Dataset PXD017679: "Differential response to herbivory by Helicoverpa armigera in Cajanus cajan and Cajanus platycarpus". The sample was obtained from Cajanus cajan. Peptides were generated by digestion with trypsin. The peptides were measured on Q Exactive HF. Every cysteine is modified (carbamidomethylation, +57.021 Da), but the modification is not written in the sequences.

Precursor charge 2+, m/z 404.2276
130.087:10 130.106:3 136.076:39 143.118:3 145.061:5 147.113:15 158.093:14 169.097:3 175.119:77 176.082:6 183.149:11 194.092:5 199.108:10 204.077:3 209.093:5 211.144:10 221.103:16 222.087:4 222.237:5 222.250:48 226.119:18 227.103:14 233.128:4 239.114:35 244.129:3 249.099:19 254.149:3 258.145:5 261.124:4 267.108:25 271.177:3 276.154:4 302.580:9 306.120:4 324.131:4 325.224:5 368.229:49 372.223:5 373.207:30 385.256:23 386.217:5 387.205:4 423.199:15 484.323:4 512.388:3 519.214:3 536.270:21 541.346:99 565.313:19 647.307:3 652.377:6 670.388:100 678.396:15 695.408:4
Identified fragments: 158.093 (y1-NH3+), 175.119 (y1+), 183.149 (int PL-CO), 211.144 (int PL), 239.114 (a2+), 249.099 (b2-H2O+), 254.149 (int GVP), 267.108 (b2+), 271.177 (y5++), 306.120 (b3-H2O+), 324.131 (b3+), 368.229 (y3-NH3+), 385.256 (y3+), 423.199 (b4+), 484.323 (y4+), 541.346 (y5+), 652.377 (y6-H2O+), 670.388 (y6+)
Best candidate: HEGVPLR, probability 0.99
Modified residues: none; Chemical formula: C35H58N12O10; Calculated mass: 806.4399 Da; Share of listed intensity explained: 58%; Protein: Uncharacterized protein C757.02c family (KK1_009708, A0A151TU12); Taxon: Cajanus cajan; Measured neutral mass: 806.441 Da; Order not shown by the fragments: P5-L6